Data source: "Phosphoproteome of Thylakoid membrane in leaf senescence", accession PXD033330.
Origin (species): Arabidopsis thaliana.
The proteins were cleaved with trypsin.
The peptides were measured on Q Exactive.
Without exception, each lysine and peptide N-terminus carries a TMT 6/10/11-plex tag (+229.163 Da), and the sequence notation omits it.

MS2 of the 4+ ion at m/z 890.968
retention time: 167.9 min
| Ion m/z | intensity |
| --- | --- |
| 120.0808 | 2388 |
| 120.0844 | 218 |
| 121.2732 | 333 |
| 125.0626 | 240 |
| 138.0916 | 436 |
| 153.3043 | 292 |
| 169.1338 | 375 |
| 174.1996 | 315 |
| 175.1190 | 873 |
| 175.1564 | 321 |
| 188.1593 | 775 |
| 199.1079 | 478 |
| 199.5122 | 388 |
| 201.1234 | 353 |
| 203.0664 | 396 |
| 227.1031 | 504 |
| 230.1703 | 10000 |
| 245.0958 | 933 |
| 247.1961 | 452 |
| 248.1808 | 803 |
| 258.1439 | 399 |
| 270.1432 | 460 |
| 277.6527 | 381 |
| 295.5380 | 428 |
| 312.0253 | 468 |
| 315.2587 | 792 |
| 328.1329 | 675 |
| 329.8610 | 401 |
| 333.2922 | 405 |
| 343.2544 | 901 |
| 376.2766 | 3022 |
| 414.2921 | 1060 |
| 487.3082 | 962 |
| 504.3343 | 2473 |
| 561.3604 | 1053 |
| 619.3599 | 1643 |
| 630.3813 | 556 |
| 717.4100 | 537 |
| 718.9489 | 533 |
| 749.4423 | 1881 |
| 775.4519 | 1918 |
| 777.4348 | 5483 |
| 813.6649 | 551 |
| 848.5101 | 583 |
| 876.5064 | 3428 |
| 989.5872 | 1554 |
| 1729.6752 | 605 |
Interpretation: LAFSEVLSSDTVFSAPM(ox)TETNSLLGVDQK
ID confidence: highly likely
Not ruled out: none close
Molecular formula: C151[13C]8H256N34[15N]2O53S | Matched intensity: 77% | Precursor neutral mass: 3559.843 Da
Explained peaks: F immonium (120.0808), int(LS) (201.1234), int(SD) (203.0664), intact tag (230.1703), int(PM(ox)) (245.0958), a1 (315.2587), b1 (343.2544), y1 (376.2766), b2 (414.2921), y2-NH3 (487.3082), y2 (504.3343), b3 (561.3604), y3 (619.3599), b4-H2O (630.3813), a5 (749.4423), y5 (775.4519), b5 (777.4348), a6 (848.5101), b6 (876.5064), b7 (989.5872)